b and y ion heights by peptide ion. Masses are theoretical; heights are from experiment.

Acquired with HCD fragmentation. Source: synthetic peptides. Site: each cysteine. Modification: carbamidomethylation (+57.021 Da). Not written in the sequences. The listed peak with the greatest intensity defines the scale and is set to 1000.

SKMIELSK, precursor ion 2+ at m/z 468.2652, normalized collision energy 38
147.11  470 (y1)
216.13  920 (b2)
234.14  1000 (y2)
347.17  300 (b3)
347.23  910 (y3)
424.75  80 (y7²⁺)
460.26  80 (b4)
476.27  460 (y4)
589.36  460 (y5)
702.39  100 (b6)
720.40  950 (y6)

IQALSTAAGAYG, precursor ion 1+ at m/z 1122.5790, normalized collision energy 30
239.10  70 (y2)
242.15  360 (b2)
313.19  1000 (b3)
426.27  130 (b4)
614.35  70 (b6)
685.39  130 (b7)
756.43  110 (b8)
813.45  110 (b9)
884.48  190 (b10)
1047.55  70 (b11)

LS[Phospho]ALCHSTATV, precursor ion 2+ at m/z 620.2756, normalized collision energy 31
110.07  130 (immonium H)
118.09  270 (y1)
219.13  1000 (y2)
281.09  110 (b2)
290.17  40 (y3)
352.13  30 (b3)
391.22  20 (y4)
444.72  20 (y8²⁺)
475.69  30 (b8²⁺)
478.25  10 (y5)
511.21  20 (b9²⁺)
615.31  190 (y6)
775.34  200 (y7)
888.42  130 (y8)
959.46  100 (y9)
1021.42  80 (b9)
1126.46  60 (y10)

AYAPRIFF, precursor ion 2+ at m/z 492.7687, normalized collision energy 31
166.09  160 (y1)
235.11  470 (b2)
306.14  40 (b3)
313.15  20 (y2)
340.20  60 (y5²⁺)
375.72  20 (y6²⁺)
559.30  40 (b5)
582.34  30 (y4)
672.38  50 (b6)
679.39  950 (y5)
750.43  1000 (y6)
819.45  60 (b7)
913.49  70 (y7)

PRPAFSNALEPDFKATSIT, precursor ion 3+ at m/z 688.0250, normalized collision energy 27
120.07  360 (y1)
254.16  150 (b2)
385.70  330 (b7²⁺)
421.22  1000 (b8²⁺)
477.76  300 (b9²⁺)
490.26  600 (y9²⁺)
542.28  540 (b10²⁺)
569.32  80 (b5)
620.36  50 (y6)
656.35  80 (b6)
703.86  40 (y13²⁺)
747.38  160 (y14²⁺)
767.43  110 (y7)
770.39  220 (b7)
821.42  50 (b15²⁺)
841.43  700 (b8)
871.95  40 (b16²⁺)
882.46  80 (y8)
915.46  180 (b17²⁺)
954.52  320 (b9)
972.00  80 (b18²⁺)
979.51  770 (y9)
1083.56  480 (b10)
1108.55  140 (y10)
1221.64  40 (y11)
1442.71  20 (b13)

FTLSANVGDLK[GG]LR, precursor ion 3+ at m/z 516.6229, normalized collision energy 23
175.12  40 (y1)
249.12  310 (b2)
288.20  70 (y2)
322.22  30 (y4²⁺)
379.73  10 (y5²⁺)
408.24  60 (y6²⁺)
449.24  20 (b4)
457.77  30 (y7²⁺)
514.80  60 (y8²⁺)
530.34  120 (y3)
550.31  110 (y9²⁺)
593.83  360 (y10²⁺)
630.83  10 (b11²⁺)
634.32  70 (b6)
643.42  40 (y4)
650.37  1000 (y11²⁺)
700.90  270 (y12²⁺)
733.39  20 (b7)
758.45  90 (y5)
815.47  370 (y6)
905.44  40 (b9)
914.54  30 (y7)
1028.58  20 (y8)
1099.62  10 (y9)

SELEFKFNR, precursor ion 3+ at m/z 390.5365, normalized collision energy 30
175.12  40 (y1)
217.08  330 (b2)
282.67  90 (y4²⁺)
289.16  60 (y2)
330.17  20 (b3)
356.20  330 (y5²⁺)
420.72  180 (y6²⁺)
436.23  110 (y3)
477.26  260 (y7²⁺)
541.79  30 (y8²⁺)
564.33  600 (y4)
711.39  1000 (y5)
840.44  470 (y6)

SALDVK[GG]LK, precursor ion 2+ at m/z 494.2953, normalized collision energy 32
147.11  60 (y1)
159.08  470 (b2)
260.20  110 (y2)
272.16  70 (b3)
387.19  100 (b4)
415.26  80 (y6²⁺)
486.26  20 (b5)
502.33  440 (y3)
601.40  510 (y4)
716.43  1000 (y5)
829.51  550 (y6)
900.55  30 (y7)

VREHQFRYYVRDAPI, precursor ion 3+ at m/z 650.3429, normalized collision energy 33
229.15  70 (y2)
325.67  10 (b5²⁺)
385.22  10 (b3)
477.26  20 (b7²⁺)
522.28  20 (b4)
650.34  1000 (b5)
782.90  30 (y12²⁺)
847.43  30 (y13²⁺)
996.51  20 (y8)

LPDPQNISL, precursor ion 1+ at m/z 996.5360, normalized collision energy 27
211.14  30 (b2)
326.17  40 (b3)
423.22  20 (b4)
446.26  20 (y4)
551.28  210 (b5)
574.32  10 (y5)
665.33  540 (b6)
671.37  750 (y6)
778.41  1000 (b7)
786.40  70 (y7)
865.44  240 (b8)
883.45  220 (y8)

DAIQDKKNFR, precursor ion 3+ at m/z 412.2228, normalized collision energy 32
175.12  366 (y1)
187.07  342 (b2)
282.67  49 (y4²⁺)
322.19  268 (y2)
346.71  537 (y5²⁺)
404.23  268 (y6²⁺)
436.23  902 (y3)
468.26  439 (y7²⁺)
524.80  732 (y8²⁺)
560.32  122 (y9²⁺)
564.33  1000 (y4)
692.42  537 (y5)
807.45  732 (y6)
935.51  171 (y7)